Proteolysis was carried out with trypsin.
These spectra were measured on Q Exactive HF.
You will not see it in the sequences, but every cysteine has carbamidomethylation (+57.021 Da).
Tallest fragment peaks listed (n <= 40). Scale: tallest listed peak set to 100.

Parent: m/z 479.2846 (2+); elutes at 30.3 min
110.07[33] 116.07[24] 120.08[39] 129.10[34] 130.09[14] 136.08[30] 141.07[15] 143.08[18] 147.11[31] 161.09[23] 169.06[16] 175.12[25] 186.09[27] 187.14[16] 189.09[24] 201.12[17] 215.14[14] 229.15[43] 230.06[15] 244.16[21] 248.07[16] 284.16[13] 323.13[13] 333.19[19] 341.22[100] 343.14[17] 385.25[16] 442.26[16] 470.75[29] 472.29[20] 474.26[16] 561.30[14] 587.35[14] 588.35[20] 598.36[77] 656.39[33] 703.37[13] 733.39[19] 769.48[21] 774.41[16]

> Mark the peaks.
147.11 is y1, 244.16 is y2, 341.22 is y3, 442.26 is y4, 656.39 is y6, 769.48 is y7, 189.09 is b2, 129.10 is y1-H2O, 130.09 is y1-NH3, 284.16 is b3-H2O, 161.09 is a2

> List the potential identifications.
STLTLTPPK (high, 99%)

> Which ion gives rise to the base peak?
It is y3 at m/z 341.22: the last 3 residues (PPK), charge 1+.

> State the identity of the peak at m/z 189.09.
The ion at m/z 189.09 is b2, corresponding to the first 2 residues (ST), charge 1+.

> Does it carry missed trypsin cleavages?
No.

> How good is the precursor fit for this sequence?
From the calculated m/z, 479.2844, an error of +0.4 ppm follows.